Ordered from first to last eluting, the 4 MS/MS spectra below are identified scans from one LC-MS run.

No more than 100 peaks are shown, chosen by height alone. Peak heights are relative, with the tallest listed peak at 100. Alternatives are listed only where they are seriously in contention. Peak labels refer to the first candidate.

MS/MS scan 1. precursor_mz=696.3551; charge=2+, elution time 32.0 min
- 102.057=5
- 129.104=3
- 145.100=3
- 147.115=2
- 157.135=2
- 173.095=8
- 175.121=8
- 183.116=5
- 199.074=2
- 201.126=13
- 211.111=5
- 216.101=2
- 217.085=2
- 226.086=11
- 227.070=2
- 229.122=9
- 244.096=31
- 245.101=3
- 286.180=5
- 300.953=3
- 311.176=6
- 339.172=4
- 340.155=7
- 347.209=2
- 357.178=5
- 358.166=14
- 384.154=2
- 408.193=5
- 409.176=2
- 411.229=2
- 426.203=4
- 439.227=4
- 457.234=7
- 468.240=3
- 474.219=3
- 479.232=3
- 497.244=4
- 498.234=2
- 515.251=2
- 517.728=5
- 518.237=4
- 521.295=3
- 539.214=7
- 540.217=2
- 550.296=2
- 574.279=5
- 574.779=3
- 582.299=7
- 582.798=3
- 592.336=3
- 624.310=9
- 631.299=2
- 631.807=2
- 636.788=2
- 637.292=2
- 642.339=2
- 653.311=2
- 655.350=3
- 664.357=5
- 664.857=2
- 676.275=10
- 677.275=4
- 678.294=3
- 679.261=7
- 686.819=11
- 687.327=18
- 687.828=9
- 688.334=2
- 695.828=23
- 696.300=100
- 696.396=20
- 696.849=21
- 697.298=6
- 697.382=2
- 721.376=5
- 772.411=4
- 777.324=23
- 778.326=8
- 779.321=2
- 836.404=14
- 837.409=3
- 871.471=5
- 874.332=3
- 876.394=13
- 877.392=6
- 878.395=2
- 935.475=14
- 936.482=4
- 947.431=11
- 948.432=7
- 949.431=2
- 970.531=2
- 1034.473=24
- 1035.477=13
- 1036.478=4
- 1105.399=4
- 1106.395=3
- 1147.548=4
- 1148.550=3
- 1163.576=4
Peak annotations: y1 +R at 175.121, y4 +AM[Oxidation]K at 521.295, y5 +A at 592.336, y6 +E at 721.376, y7 +D at 836.404, y8 +V at 935.475, y8++ at 468.240, y10++ +EV at 582.299, b2 +EV at 229.122, b3 +E at 358.166, b4 +V at 457.234, y7-CH4SO at 772.411, y8-CH4SO at 871.471, y10-CH4SO++ at 550.296, b2-H2O at 211.111, b3-H2O at 340.155, b4-H2O at 439.227, a1 at 102.057, a2 at 201.126, parent-CH4SO++ at 664.357, y10++ iso1 at 582.798, parent-CH4SO++ iso1 at 664.857, y7 iso1 at 837.409, y8 iso1 at 936.482
Assignment: EVEVVDEAAM[Oxidation]KR [0.99]
Calculated monoisotopic mass: 1390.6762 Da
Mass error: +13.9 ppm
Stretches of unproven order: E1-V2, A9-K11

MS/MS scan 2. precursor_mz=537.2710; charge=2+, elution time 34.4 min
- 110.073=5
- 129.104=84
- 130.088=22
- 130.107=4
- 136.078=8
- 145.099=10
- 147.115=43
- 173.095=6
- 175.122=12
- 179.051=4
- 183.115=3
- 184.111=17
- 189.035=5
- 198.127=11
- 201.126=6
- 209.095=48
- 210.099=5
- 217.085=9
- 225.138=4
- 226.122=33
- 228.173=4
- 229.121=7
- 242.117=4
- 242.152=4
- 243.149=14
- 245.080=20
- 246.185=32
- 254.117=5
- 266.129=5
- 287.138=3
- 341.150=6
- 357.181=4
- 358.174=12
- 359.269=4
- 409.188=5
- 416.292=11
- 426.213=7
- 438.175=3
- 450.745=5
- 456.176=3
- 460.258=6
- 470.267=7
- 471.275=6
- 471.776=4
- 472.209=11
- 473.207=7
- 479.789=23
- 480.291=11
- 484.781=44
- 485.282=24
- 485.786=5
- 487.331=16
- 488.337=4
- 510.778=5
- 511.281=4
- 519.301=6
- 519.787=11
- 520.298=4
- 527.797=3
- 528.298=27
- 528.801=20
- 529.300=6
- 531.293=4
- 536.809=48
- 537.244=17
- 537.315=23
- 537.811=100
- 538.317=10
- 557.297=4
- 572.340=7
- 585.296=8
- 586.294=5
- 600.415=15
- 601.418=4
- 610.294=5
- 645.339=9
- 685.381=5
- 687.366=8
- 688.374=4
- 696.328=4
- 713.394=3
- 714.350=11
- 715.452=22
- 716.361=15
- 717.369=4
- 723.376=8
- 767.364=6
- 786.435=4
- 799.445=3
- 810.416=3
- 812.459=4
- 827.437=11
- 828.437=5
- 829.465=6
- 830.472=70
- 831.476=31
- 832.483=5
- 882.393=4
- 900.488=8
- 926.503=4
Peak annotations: y1 +R at 175.122, y4 +GLD at 460.258, y5 +A at 531.293, y6 +N at 645.339, y8 +IA at 829.465, b2 +DE at 245.080, b8-NH3 at 767.364, b9-NH3 at 882.393, a2 at 217.085
Assignment: DEIANAGLDR [0.90]
Calculated monoisotopic mass: 1072.5149 Da
Mass error: +11.7 ppm
Stretches of unproven order: D1-E2, I3-A4, G7-D9
Probable co-eluting peptide: NKDDIAGIVK, 2+, precursor 536.81. Ions: y1 at 147.115, b2 at 243.149, y2 at 246.185, b3 at 358.174, y3 at 359.269, y4 at 416.292, b4 at 473.207, y5 at 487.331, b5 at 586.294, y6 at 600.415, b7 at 714.350, b8 at 827.437, y8 at 830.472, b9 at 926.503

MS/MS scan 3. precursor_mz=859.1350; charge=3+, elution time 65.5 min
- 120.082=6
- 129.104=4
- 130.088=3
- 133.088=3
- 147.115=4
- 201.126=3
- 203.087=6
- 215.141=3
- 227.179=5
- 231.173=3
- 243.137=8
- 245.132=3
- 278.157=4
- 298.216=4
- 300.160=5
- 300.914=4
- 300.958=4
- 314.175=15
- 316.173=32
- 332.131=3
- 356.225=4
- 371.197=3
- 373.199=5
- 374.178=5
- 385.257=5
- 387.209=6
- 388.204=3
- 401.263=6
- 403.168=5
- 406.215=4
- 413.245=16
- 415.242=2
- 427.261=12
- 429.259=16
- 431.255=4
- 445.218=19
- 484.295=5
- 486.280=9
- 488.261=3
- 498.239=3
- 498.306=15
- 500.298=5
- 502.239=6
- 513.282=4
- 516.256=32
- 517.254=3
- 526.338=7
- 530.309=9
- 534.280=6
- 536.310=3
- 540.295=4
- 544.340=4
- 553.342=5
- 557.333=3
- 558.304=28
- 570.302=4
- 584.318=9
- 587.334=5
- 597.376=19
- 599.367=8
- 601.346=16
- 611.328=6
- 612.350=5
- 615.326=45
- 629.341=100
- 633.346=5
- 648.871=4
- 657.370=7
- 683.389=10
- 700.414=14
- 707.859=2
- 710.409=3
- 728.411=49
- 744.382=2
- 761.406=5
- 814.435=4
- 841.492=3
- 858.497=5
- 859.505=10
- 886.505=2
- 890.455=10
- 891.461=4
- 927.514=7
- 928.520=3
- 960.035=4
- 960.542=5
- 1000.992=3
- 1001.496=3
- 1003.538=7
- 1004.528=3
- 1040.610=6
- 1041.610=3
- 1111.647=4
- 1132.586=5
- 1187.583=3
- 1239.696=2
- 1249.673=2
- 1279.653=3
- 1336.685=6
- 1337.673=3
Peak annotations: y1 +K at 147.115, y2 +M at 278.157, y3 +Q at 406.215, y4 +Q at 534.280, y5 +V at 633.346, y6 +Q at 761.406, y7 +E at 890.455, y8 +I at 1003.538, y9 +E at 1132.586, y10 +F at 1279.653, y11 +G at 1336.685, b5 at 557.333, b7 +EQ at 814.435, b8 +L at 927.514, b9 +L at 1040.610, b10 +A at 1111.647, b11 +Q at 1239.696, b12++ +G at 648.871, y1-H2O at 129.104, y1-NH3 at 130.088, y3-H2O at 388.204, y6-NH3 at 744.382, b5-NH3 at 540.295, Imm-F at 120.082, y7 iso1 at 891.461, b8 iso1 at 928.520, b9 iso1 at 1041.610
Assignment: KDTVLEQLLAQGFEIEQVQQMK [0.90]
Calculated monoisotopic mass: 2574.3363 Da
Mass error: +18.2 ppm
Stretches of unproven order: K1-L5, E6-Q7

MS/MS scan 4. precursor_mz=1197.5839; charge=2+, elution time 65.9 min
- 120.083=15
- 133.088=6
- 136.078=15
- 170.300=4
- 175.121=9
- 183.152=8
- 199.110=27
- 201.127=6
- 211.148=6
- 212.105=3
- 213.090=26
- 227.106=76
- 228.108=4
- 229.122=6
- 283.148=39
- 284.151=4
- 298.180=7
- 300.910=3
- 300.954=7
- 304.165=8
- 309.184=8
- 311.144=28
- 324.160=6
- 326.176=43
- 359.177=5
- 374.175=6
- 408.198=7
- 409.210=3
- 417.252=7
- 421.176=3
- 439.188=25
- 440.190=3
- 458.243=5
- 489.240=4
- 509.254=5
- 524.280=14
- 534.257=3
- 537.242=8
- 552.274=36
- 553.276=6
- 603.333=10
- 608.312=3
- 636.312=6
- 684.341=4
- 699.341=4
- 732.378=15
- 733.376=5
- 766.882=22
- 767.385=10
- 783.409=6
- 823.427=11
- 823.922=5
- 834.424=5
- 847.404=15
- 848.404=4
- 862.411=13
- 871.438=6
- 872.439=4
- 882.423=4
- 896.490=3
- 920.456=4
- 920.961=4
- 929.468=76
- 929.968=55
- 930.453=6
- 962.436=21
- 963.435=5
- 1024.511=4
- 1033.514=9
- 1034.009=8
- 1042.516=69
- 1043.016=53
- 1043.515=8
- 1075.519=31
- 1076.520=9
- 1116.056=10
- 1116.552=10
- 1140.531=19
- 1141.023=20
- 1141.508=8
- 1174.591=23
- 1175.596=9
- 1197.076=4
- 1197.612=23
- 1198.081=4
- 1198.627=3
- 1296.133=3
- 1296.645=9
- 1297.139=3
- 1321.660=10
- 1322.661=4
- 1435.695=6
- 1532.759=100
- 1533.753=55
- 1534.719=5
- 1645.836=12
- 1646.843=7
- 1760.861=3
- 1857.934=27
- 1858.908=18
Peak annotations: y1 +R at 175.121, y2 +E at 304.165, y3 +I at 417.252, y4 +W at 603.333, y5 +E at 732.378, y6 +D at 847.404, y7 +D at 962.436, y8 +I at 1075.519, y9 +V at 1174.591, y10 +F at 1321.660, y11 +N at 1435.695, y12 +P at 1532.759, y12++ at 766.882, y13 +L at 1645.836, y13++ at 823.427, y14 +D at 1760.861, y15 +P at 1857.934, y15++ at 929.468, y17++ +PE at 1042.516, y18++ +F at 1116.056, b2 +YF at 311.144, b3 +P at 408.198, b4 +E at 537.242, b7 +PDL at 862.411, y15-H2O++ at 920.456, y17-H2O++ at 1033.514, a2 at 283.148, internal LP-CO at 183.152, internal PE-CO at 199.110, internal DL-CO at 201.127, internal LP at 211.148, internal PN at 212.105, internal PD at 213.090, internal PE at 227.106, internal DL at 229.122, internal PEP at 324.160, internal PDL at 326.176, internal PNF at 359.177, internal FPE at 374.175, internal PEPD at 439.188, internal PNFV at 458.243, internal PEPDL at 552.274, internal PDLPNF at 684.341, Imm-F at 120.083, Imm-Y at 136.078, internal PE iso1 at 228.108, a2 iso1 at 284.151, internal PEPD iso1 at 440.190, internal PEPDL iso1 at 553.276, y5 iso1 at 733.376, y12++ iso1 at 767.385, y13++ iso1 at 823.922, y6 iso1 at 848.404, y15-H2O++ iso1 at 920.961, y15++ iso1 at 929.968, y7 iso1 at 963.435, y17-H2O++ iso1 at 1034.009, y17++ iso1 at 1043.016, y17++ iso2 at 1043.515, y8 iso1 at 1076.520, y18++ iso1 at 1116.552, y9 iso1 at 1175.596, y10 iso1 at 1322.661, y12 iso1 at 1533.753, y13 iso1 at 1646.843
Assignment: YFPEPDLPNFVIDDEWIER [0.99]
Calculated monoisotopic mass: 2393.1216 Da
Mass error: +13.2 ppm
Stretches of unproven order: none

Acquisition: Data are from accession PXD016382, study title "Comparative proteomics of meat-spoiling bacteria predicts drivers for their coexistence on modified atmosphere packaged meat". The sample: material: bacterial cells; medium: meat simulation medium; time: exponential growth phase. The sample was digested using trypsin. Peptides were fragmented with HCD and the spectra were recorded on Q Exactive HF-X.